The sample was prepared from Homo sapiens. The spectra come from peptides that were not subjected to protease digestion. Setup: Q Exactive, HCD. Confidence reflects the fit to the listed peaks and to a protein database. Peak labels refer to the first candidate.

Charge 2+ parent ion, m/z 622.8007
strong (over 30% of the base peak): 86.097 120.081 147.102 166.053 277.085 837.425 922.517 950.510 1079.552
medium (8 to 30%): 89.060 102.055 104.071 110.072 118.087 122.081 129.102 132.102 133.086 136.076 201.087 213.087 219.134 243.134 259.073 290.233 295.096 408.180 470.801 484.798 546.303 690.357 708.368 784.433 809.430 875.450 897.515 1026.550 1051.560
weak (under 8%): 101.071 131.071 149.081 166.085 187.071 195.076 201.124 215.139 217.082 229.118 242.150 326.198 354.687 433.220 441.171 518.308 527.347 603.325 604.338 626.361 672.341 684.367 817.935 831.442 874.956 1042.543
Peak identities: 86.097: imm(L/I) | 166.053: y1 | 277.085: y2-H2O | 950.510: b8 | 1079.552: b9 | 837.425: b7 | 120.081: imm(F) | 922.517: a8 | 295.096: y2 | 102.055: imm(E) | 690.357: b6 | 243.134: int. LE | 809.430: a7 | 1051.560: a9 | 546.303: b4 | 408.180: y3 | 672.341: b6-H2O | 215.139: int. LE-CO | 433.220: b3 | 603.325: b5 | 518.308: a4
Peptide call: REFIGSFLEM(+15.99)
Assignment confidence: secure, 99%
Calculated monoisotopic mass: 1243.5907 Da | Precursor mass error: -3.1 ppm | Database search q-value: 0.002 | Measured neutral mass: 1243.587 Da | Residues whose order the peaks leave open: R1-F3